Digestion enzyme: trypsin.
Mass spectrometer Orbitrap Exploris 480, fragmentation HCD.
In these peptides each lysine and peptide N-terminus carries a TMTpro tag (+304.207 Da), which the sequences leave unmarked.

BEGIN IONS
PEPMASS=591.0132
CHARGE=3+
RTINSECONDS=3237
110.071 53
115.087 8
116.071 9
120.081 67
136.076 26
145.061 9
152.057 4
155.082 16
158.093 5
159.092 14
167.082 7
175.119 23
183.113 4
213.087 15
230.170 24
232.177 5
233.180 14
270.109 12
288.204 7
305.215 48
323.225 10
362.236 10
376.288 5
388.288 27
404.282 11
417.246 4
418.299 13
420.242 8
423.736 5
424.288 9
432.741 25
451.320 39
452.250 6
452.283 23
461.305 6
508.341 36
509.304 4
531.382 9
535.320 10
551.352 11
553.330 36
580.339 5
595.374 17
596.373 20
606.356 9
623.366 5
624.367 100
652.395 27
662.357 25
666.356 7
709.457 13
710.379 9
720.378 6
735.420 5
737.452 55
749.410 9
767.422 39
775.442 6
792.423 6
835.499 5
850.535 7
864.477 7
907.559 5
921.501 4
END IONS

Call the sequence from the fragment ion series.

Since the precursor at m/z 591.0132 has charge 3+, its neutral mass is 1770.018 Da.

y ions: C-terminus first, starting mass water plus a proton (19.018):
y1 451.320: +432.302 = K(+304.21)
y2 508.341: +57.021 = G
y3 595.374: +87.033 = S
y4 652.395: +57.021 = G
y5 767.422: +115.027 = maybe D
y6 864.477: +97.055 = P
y7 921.501: +57.024 = G
MH+ minus the last y ion: 849.52 = an unassigned stretch

The b-ion series, read from the N-terminus, with a start of 1.007 (one proton):
b1 452.283: +451.276 = F with the terminal +304.21
b2 553.330: +101.047 = T
b3 624.367: +71.037 = A
b4 737.452: +113.085 = L/I
b5 850.535: +113.083 = L/I
b6 907.559: +57.024 = G

From these steps alone: FTALLGP<115.027>GSGK. L is written for L/I.

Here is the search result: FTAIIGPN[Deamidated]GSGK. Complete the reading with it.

N[Deamidated] accounts for the 115.027 gap (calc. 115.027).
Whole peptide: calculated 1770.017 Da, measured 1770.018.

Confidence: almost certain, 99%
Peak assignments: 120.081 [imm(F)], 145.061 [internal GS], 155.082 [internal GP], 213.087 [internal PN[Deamidated]], 270.109 [internal GPN[Deamidated]], 305.215 [whole tag], 423.736 [y6-H2O²⁺], 424.288 [a1], 432.741 [y6²⁺], 451.320 [y1], 452.250 [y7-H2O²⁺], 452.283 [b1], 508.341 [y2], 535.320 [b2-H2O], 553.330 [b2], 595.374 [y3], 596.373 [a3], 606.356 [b3-H2O], 624.367 [b3], 652.395 [y4], 709.457 [a4], 737.452 [b4], 749.410 [y5-H2O], 767.422 [y5], 850.535 [b5], 864.477 [y6], 907.559 [b6], 921.501 [y7]